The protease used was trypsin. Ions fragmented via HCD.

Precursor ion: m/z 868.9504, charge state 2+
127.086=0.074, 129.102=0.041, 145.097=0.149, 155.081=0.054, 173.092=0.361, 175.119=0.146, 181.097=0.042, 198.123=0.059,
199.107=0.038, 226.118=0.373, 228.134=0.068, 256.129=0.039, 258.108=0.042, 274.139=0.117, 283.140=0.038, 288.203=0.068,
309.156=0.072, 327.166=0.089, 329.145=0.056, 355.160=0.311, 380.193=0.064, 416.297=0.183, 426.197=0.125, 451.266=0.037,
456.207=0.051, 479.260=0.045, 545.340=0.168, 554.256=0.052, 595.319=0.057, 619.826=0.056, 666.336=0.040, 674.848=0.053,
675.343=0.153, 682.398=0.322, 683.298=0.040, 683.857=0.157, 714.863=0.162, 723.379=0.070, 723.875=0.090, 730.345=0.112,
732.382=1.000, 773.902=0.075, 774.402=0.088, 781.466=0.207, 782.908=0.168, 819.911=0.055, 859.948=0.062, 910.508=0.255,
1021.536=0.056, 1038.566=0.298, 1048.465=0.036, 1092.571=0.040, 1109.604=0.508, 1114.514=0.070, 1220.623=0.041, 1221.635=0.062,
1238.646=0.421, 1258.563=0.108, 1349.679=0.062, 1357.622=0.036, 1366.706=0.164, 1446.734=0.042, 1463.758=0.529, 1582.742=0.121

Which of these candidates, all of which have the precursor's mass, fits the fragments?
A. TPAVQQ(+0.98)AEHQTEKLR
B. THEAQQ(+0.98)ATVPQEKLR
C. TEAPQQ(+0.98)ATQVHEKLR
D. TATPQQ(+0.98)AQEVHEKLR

Option: D; peptide: TATPQQ(+0.98)AQEVHEKLR.

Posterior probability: 0.99
Peak identities: 732.38 y12 2+, 1463.76 y12, 1109.60 y9, 1238.65 y10, 226.12 int PQ, 173.09 b2, 682.40 y5, 355.16 int PQQ(+0.98), 1038.57 y8, 910.51 y7, 781.47 y6, 416.30 y3, 545.34 y4, 782.91 y13 2+, 1366.71 y11, 683.86 y11 2+, 675.34 y11-NH3 2+, 145.10 a2, 175.12 y1, 426.20 int PQQ(+0.98)A, 274.14 b3, 723.88 y12-NH3 2+, 327.17 int TPQ, 774.40 y13-H2O 2+ isotope, 773.90 y13-H2O 2+, 309.16 int TPQ-H2O, 723.38 y12-H2O 2+, 288.20 y2, 1349.68 y11-NH3, 859.95 precursor-H2O 2+, 198.12 int PQ-CO, 1021.54 y8-NH3, 329.15 int QQ(+0.98)A, 619.83 y10 2+, 155.08 b2-H2O, 674.85 y11-H2O 2+, 554.26 int PQQ(+0.98)AQ, 456.21 int TPQQ(+0.98), 181.10 int TP-H2O, 258.11 int QQ(+0.98), 1446.73 y12-NH3, 1092.57 y9-NH3, 683.30 int PQQ(+0.98)AQE, 256.13 b3-H2O, 199.11 int TP